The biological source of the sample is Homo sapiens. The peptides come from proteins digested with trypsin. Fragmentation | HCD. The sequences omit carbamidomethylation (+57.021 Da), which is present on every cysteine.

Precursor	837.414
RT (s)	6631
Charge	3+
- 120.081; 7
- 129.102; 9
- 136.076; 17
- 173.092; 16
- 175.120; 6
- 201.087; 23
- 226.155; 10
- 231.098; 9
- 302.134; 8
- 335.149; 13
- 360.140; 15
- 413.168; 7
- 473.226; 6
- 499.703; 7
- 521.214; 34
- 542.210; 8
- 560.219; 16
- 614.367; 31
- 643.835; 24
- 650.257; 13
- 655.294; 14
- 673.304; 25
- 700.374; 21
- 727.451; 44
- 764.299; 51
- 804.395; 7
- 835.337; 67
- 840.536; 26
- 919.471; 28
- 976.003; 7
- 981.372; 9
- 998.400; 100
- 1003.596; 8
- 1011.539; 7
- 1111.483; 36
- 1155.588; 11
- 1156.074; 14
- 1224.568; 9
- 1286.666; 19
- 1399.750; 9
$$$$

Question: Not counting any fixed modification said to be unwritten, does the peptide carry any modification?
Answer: The answer is no.

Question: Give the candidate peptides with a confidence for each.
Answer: AETEEIPKIFQILYANEGECR
Certainty: very high, 99%

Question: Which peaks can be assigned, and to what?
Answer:
mz,ion
120.081,immonium F
136.076,immonium Y
173.092,a_2
175.120,y_1
201.087,b_2
226.155,int(PK)
231.098,int(ET)
302.134,b_3
335.149,y_2
360.140,int(ETE)
413.168,b_4-H2O
473.226,int(TEEI)
499.703,y_8^2
521.214,y_4
542.210,b_5-H2O
560.219,b_5
614.367,int(PKIFQ)
643.835,b_11^2
650.257,y_5
655.294,b_6-H2O
673.304,b_6
700.374,b_12^2
727.451,int(PKIFQI)
764.299,y_6
835.337,y_7
919.471,y_15^2
976.003,y_16^2
981.372,y_8-NH3
998.400,y_8
1011.539,b_9
1111.483,y_9
1224.568,y_10
1286.666,b_11
1399.750,b_12

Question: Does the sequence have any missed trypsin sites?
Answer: 1, C-terminal to K8.

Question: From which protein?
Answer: Rho-associated protein kinase 1 (ROCK1, Q13464), residues 1187 to 1207.